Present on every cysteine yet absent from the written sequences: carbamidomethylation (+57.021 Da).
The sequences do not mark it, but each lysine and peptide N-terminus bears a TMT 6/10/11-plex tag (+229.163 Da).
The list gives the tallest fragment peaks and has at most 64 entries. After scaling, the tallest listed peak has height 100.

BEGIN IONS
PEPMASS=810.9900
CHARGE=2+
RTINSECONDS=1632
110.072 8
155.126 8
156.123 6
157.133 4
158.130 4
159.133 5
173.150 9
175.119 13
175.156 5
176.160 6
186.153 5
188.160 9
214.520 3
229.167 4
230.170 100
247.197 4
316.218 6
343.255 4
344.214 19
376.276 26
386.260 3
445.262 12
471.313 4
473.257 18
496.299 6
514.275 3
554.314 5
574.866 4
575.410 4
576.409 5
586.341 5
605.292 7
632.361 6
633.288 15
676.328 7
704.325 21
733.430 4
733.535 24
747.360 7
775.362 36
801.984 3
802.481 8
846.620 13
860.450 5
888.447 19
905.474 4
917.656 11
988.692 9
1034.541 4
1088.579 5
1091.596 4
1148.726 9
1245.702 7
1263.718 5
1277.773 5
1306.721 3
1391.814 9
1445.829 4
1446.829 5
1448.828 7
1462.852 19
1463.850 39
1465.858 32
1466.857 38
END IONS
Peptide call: NECAAIKK - 99%
Modifications: only the fixed ones
Formula: C62[13C]12H128N15[15N]3O19S
Monoisotopic mass: 1619.9637 Da
Precursor mass error: +1.0 ppm
Matched intensity: 54%
Bond coverage: 7 of 7
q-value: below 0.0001
Source protein: Histone-lysine N-methyltransferase Smyd1 (Smyd1, P97443)
Observed mass: 1619.965 Da
Order not fixed by the main ion series: none
Matched peaks: cleaved tag = 230.170, a1 = 316.218, b1 = 344.214, y1 = 376.276, a2 = 445.262, b2 = 473.257, y6^2+ = 574.866, a3 = 605.292, b3 = 633.288, a4 = 676.328, b4 = 704.325, y2 = 733.535, b5 = 775.362, precursor-18^2+ = 801.984, precursor-17^2+ = 802.481, y3 = 846.620, a6 = 860.450, b6 = 888.447, y4 = 917.656, y5 = 988.692, y6 = 1148.726, b7 = 1245.702, y7 = 1277.773

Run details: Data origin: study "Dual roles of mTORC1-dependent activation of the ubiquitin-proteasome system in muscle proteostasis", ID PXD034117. Material from Mus musculus was analysed. Conditions of this sample: material: skeletal muscle. Proteolysis was carried out with trypsin. The measurements were made on Q Exactive HF.